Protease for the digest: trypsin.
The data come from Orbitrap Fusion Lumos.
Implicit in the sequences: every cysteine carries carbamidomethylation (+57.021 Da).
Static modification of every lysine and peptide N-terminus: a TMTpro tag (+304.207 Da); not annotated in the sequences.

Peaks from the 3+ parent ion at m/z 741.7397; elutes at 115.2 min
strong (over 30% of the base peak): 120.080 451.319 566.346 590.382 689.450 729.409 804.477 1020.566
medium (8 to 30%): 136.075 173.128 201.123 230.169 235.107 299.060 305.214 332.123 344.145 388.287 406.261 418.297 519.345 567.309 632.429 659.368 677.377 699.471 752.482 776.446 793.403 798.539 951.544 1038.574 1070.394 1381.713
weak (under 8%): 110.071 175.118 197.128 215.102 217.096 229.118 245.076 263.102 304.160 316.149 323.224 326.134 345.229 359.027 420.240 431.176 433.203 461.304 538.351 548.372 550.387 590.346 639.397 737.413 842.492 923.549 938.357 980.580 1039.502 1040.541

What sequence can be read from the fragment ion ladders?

Precursor record: m/z 741.7397 | charge 3+ | neutral mass 2222.197 Da.

y series, C-terminal residue first, counted from water plus a proton (19.018):
y1 451.319: +432.301 = K(+304.21)
y2 566.346: +115.027 = D
y3 729.409: +163.063 = Y
y4 842.492: +113.083 = L/I
Mass difference, last y ion to MH+: 1380.71 = unidentified residues

Reading from the N-terminal end, the b series starts at a proton (1.007):
b1 406.261: +405.254 = T with the terminal +304.21
b2 519.345: +113.084 = L/I
b3 590.382: +71.037 = A
b4 689.450: +99.068 = V
b5 804.477: +115.027 = D
b6 951.544: +147.067 = F
b7 1038.574: +87.030 = S
b? 1381.713: +343.139 = unidentified residues

What the steps support is TLAVDFS[343.139]LYDK; they leave the rest open. Leu and Ile weigh the same, so both are written L.

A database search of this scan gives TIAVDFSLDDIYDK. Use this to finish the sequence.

LDD accounts for the 343.139 gap (calc. 343.138).
The whole peptide comes to 2222.197 Da, against 2222.197 measured.

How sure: 99%
Ions assigned:
451.319: y1
566.346: y2
729.409: y3
842.492: y4
406.261: b1
519.345: b2
590.382: b3
689.450: b4
804.477: b5
951.544: b6
1038.574: b7
1381.713: b10
1020.566: b7-H2O
923.549: a6
173.128: internal SL-CO
201.123: internal SL
215.102: internal VD
217.096: internal FS-H2O
229.118: internal LD
235.107: internal FS
263.102: internal DF
316.149: internal SLD
344.145: internal LDD
431.176: internal SLDD
120.080: imm F
136.075: imm Y
305.214: intact tag
Likely interfering peptide: GVESVFDIMEMEDEER/3 at m/z 740.34, with y1 175.118, y2 304.160, y3 433.203, b2 461.304, b3 590.346, b4 677.377, b5 776.446